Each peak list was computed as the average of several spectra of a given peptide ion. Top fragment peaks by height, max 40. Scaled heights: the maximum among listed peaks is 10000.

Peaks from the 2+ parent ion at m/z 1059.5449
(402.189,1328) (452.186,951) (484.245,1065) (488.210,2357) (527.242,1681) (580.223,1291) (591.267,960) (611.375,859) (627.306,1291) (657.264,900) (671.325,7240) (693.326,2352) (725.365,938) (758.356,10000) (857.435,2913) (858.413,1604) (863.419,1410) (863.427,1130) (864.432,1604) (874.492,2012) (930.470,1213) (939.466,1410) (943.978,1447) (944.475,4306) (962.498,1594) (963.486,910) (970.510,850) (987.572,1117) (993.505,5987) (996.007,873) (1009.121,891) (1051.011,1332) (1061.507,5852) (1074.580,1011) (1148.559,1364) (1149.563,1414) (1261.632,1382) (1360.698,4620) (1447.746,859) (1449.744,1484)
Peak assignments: y6 671.325; y7 758.356; y8 857.435; y9 970.510; b5 452.186; b7 693.326; b9 863.427; b10 962.498; b12 1148.559; b13 1261.632; b14 1360.698; b15 1447.746; b19^2 943.978; b20^2 993.505; b10-H2O 944.475; p-NH3^2 1051.011; b10 iso1 963.486; b12 iso1 1149.563
ID: GGEAHQLGLVDALVSPNDLVN
Match confidence: confident
Modifications: none
Theoretical neutral mass: 2117.0753 Da
Residues whose order the peaks leave open: G1-H5, Q6-L7, G8-L9, D11-A12, P16-L19

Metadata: Taxonomy: Zea mays. The method of fragmentation was CID.